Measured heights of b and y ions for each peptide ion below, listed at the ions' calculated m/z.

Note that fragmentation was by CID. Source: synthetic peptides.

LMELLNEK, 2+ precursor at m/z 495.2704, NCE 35
```
(147.113, 2) y1
(245.132, 19) b2
(276.155, 3) y2
(308.687, 2) y5(2+)
(373.208, 5) y6(2+)
(374.174, 15) b3
(390.198, 13) y3
(438.728, 17) y7(2+)
(487.258, 50) b4
(503.282, 12) y4
(600.343, 8) b5
(616.366, 26) y5
(714.385, 3) b6
(745.409, 100) y6
(843.428, 4) b7
(876.450, 10) y7
```

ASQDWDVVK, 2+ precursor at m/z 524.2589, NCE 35
```
(159.076, 3) b2
(246.181, 10) y2
(287.135, 2) b3
(345.250, 5) y3
(402.162, 10) b4
(445.224, 100) y7(2+)
(460.277, 13) y4
(488.740, 23) y8(2+)
(588.241, 5) b5
(646.356, 17) y5
(703.268, 4) b6
(761.383, 51) y6
(802.337, 11) b7
(889.441, 22) y7
(901.405, 17) b8
(976.473, 1) y8
```

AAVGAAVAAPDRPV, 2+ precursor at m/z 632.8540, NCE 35
```
(215.139, 4) y2
(370.208, 4) b5
(371.240, 2) y3
(441.246, 12) b6
(483.772, 5) y10(2+)
(486.267, 2) y4
(512.283, 8) y11(2+)
(525.788, 3) b12(2+)
(540.314, 31) b7
(561.817, 5) y12(2+)
(574.315, 3) b13(2+)
(583.320, 100) y5
(597.336, 5) y13(2+)
(611.351, 61) b8
(654.357, 60) y6
(682.388, 69) b9
(725.394, 43) y7
(824.462, 14) y8
(895.500, 8) y9
(1023.558, 3) y11
(1050.569, 12) b12
```

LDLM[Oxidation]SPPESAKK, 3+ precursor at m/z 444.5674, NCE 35
```
(217.142, 3) y4(2+)
(229.118, 21) b2
(330.190, 4) y6(2+)
(342.202, 4) b3
(346.245, 1) y3
(378.716, 16) y7(2+)
(422.232, 31) y8(2+)
(433.277, 13) y4
(489.238, 6) b4
(495.750, 27) y9(2+)
(552.292, 100) y10(2+)
(562.320, 4) y5
(576.270, 5) b5
(609.805, 81) y11(2+)
(659.372, 10) y6
(673.323, 3) b6
(756.425, 3) y7
(843.457, 3) y8
```

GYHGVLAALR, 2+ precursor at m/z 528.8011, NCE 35
```
(175.119, 3) y1
(272.184, 2) y5(2+)
(288.203, 2) y2
(358.151, 12) b3
(359.240, 6) y3
(415.172, 7) b4
(418.759, 100) y8(2+)
(430.277, 11) y4
(500.290, 5) y9(2+)
(514.241, 10) b5
(543.361, 22) y5
(627.325, 6) b6
(642.430, 12) y6
(698.362, 3) b7
(699.451, 67) y7
(769.399, 2) b8
(836.510, 4) y8
(882.483, 2) b9
```

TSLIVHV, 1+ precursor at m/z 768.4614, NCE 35
```
(255.145, 43) y2
(302.171, 5) b3
(354.214, 26) y3
(415.255, 11) b4
(467.298, 8) y4
(514.324, 14) b5
(580.382, 8) y5
(651.382, 100) b6
```

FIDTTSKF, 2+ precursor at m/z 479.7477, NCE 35
```
(166.086, 11) y1
(261.160, 31) b2
(294.181, 2) y2
(376.187, 10) b3
(381.213, 5) y3
(397.208, 7) b7(2+)
(406.213, 1) y7(2+)
(578.282, 3) b5
(583.309, 11) y5
(665.314, 4) b6
(698.336, 100) y6
(793.409, 18) b7
(811.420, 2) y7
```

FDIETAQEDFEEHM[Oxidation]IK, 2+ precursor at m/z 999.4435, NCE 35
```
(376.187, 10) b3
(407.232, 28) y3
(505.229, 21) b4
(544.291, 52) y4
(597.261, 3) y9(2+)
(606.277, 21) b5
(661.290, 10) y10(2+)
(673.334, 41) y5
(677.314, 28) b6
(696.809, 7) y11(2+)
(747.332, 100) y12(2+)
(796.331, 14) b13(2+)
(802.376, 41) y6
(805.373, 28) b7
(869.849, 48) b14(2+)
(926.391, 34) b15(2+)
(934.415, 48) b8
(949.445, 93) y7
(1049.442, 21) b9
(1064.472, 76) y8
(1193.514, 69) y9
(1196.511, 17) b10
(1321.573, 52) y10
(1325.553, 10) b11
(1392.610, 41) y11
(1454.596, 7) b12
(1493.658, 24) y12
(1591.655, 17) b13
```

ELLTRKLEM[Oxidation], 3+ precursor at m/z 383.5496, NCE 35
```
(166.053, 9) y1
(295.096, 3) y2
(346.692, 16) y5(2+)
(356.218, 100) b3
(397.215, 58) y6(2+)
(408.180, 1) y3
(453.758, 26) y7(2+)
(492.298, 5) b8(2+)
(536.275, 3) y4
```